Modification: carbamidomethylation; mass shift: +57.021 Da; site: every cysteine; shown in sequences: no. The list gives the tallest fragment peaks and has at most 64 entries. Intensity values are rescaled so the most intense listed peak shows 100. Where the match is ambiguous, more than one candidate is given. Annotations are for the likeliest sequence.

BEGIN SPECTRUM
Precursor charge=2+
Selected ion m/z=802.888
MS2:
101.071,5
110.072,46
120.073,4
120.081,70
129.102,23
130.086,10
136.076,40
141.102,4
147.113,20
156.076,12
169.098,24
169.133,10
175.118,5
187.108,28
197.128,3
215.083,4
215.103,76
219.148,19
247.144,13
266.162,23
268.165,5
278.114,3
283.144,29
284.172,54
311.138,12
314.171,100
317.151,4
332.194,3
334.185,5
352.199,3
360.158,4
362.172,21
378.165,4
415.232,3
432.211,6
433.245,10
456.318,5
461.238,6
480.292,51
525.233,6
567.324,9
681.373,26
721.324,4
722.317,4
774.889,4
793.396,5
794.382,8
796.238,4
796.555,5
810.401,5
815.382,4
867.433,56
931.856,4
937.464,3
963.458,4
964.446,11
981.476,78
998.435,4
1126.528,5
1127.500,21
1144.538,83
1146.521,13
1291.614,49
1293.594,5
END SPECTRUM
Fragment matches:
110.07	imm H
120.08	imm F
129.10	y1-H2O
130.09	y1-NH3
136.08	imm Y
147.11	y1
169.13	internal-PV-CO
187.11	a2
197.13	internal-PV
215.10	b2
219.15	internal-VF-CO
247.14	internal-VF
266.16	y2-H2O
278.11	internal-YN
283.14	internal-FY-CO
284.17	y2
311.14	internal-FY
314.17	b3
334.19	internal-PVH
362.17	internal-DVF
433.25	a4
461.24	b4
480.29	y4
525.23	internal-DVFY
567.32	y5
681.37	y6
721.32	b6-NH3
794.38	precursor-NH3(2+)
867.43	y8
963.46	y9-H2O
964.45	y9-NH3
981.48	y9
1126.53	y10-H2O
1144.54	y10
1291.61	y11
Peptide call: VDVFYNGENSPVHK (0.99)
Modifications: none; Calculated mass: 1603.7631 Da; Intensity explained: 85%; Bond coverage: 10 of 13; Protein: Mitochondrial translation release factor in rescue (MTRFR, Q9H3J6); Measured neutral mass: 1603.761 Da

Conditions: Organism(s): Homo sapiens. Conditions of this sample: strain: MCF7; material: whole cell lysate; extract: affinity pull-down on immobilised UNC0965 (biotinylated UNC0638). The digestion used trypsin. Spectra from Q Exactive. Charge deconvolution was applied to those fragments whose charge was readable.